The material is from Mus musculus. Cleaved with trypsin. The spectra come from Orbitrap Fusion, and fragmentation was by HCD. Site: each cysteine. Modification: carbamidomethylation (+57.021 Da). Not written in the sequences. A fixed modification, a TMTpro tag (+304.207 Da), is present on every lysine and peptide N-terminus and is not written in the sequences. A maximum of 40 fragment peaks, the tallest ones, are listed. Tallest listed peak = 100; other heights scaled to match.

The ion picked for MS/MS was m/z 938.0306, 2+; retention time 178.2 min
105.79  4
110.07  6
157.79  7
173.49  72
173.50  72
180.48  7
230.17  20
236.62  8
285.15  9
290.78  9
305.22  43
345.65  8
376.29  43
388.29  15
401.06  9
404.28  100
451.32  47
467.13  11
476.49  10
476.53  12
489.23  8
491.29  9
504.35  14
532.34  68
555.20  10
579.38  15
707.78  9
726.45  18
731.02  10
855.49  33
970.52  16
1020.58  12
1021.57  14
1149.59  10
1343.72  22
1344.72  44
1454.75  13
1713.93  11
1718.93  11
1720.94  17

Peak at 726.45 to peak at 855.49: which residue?
The spacing of 129.04 matches glutamate (E), whose residue mass is 129.04.

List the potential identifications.
- VQPYLDEFQK: confident

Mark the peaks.
y1 +K at 451.32, y2 +Q at 579.38, y3 +F at 726.45, y4 +E at 855.49, y5 +D at 970.52, y8 +PYL at 1343.72, b1 +V at 404.28, b2 +Q at 532.34, b6 at 1020.58, y9-NH3 at 1454.75, a1 at 376.29, a2 at 504.35, internal PYLD at 489.23, whole tag at 305.22

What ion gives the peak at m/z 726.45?
Peak m/z 726.45 -> y3: the last 3 residues (FQK), charge 1+.

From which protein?
Apolipoprotein A-I (Apoa1, Q00623), residues 120 to 129 (other genes whose proteins hold it: 1).

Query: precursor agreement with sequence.
Taking 938.0290 as the calculated m/z, the error equals +1.7 ppm.